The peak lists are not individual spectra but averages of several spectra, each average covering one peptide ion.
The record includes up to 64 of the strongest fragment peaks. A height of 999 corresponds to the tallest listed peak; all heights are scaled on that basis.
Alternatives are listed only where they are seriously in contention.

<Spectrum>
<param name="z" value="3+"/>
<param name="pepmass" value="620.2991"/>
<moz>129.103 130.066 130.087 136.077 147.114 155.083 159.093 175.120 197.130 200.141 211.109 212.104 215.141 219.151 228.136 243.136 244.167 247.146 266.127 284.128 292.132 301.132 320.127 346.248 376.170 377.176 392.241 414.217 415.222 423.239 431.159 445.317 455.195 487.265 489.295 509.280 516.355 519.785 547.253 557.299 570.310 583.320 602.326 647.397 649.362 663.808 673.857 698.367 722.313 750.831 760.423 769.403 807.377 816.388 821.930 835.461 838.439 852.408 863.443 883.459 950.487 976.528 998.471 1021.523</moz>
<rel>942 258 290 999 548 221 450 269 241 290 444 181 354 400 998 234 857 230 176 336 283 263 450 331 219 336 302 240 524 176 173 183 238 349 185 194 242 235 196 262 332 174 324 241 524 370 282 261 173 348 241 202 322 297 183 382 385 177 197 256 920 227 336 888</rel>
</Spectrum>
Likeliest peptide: VQFGDYQAN[+0.9840]GMMAVAKK (99%)
PTMs: deamidation on N9
Molecular formula: C81H127N21O25S2
Theoretical neutral mass: 1857.8753 Da
Matched intensity: 42%
Backbone bonds with an ion: 10 of 16
Species: Escherichia coli
Identified fragments: y1-H2O 129.103, y1-NH3 130.087, imm Y 136.077, y1 147.114, a2 200.141, b2-NH3 211.109, b2 228.136, int FGD 320.127, y3 346.248, b4-H2O 414.217, y4 445.317, y5 516.355, b5 547.253, y6 647.397, y15-H2O++ 807.377, y15++ 816.388, y8 835.461, y9 950.487, y10 1021.523

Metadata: The sample derives from Escherichia coli. The method of fragmentation was HCD.